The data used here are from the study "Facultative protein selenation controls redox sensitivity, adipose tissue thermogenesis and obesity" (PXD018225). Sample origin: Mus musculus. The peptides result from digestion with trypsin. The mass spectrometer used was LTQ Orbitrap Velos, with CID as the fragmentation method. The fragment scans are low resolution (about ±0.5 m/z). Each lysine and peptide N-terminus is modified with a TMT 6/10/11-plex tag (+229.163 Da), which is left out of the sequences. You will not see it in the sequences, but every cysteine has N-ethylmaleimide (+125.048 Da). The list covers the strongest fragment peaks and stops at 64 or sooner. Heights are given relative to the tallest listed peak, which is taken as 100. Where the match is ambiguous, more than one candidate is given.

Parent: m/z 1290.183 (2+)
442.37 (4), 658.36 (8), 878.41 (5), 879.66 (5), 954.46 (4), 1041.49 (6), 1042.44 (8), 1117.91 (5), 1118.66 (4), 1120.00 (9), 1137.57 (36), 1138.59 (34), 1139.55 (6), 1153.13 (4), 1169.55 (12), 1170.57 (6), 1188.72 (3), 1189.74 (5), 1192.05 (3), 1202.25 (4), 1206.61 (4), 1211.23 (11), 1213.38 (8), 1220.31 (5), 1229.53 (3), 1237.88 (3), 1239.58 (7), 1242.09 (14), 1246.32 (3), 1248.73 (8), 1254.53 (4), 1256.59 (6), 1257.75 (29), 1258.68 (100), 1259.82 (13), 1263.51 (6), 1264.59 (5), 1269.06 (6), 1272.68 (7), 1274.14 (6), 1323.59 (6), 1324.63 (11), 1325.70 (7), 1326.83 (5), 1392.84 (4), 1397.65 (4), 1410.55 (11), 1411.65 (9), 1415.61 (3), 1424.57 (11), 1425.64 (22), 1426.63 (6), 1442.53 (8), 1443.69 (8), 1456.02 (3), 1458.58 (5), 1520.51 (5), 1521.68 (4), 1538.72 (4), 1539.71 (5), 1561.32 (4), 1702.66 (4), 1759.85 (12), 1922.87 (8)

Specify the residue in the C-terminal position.
The residue is lysine (K).

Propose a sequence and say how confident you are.
1) LVSEYGYQSWPSFSTLEK - 99%

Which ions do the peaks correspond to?
y(8) = 1137.57 | y(9) = 1323.59 | y(10) = 1410.55 | y(11) = 1538.72 | b(2) = 442.37 | b(4) = 658.36 | b(6) = 878.41 | b(7) = 1041.49 | b(8) = 1169.55 | b(9) = 1256.59 | b(10) = 1442.53 | b(11) = 1539.71 | b(9)-NH3 = 1239.58 | b(10)-H2O = 1424.57 | b(10)-NH3 = 1425.64 | b(8) M+1 = 1170.57 | y(10) M+1 = 1411.65 | b(10)-NH3 M+1 = 1426.63 | b(10) M+1 = 1443.69

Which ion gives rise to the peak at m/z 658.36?
The peak at m/z 658.36 is the ion b(4), which here means the first 4 residues (LVSE), charge 1+.

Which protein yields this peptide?
Beta-mannosidase (Manba, Q8K2I4), residues 551 to 568.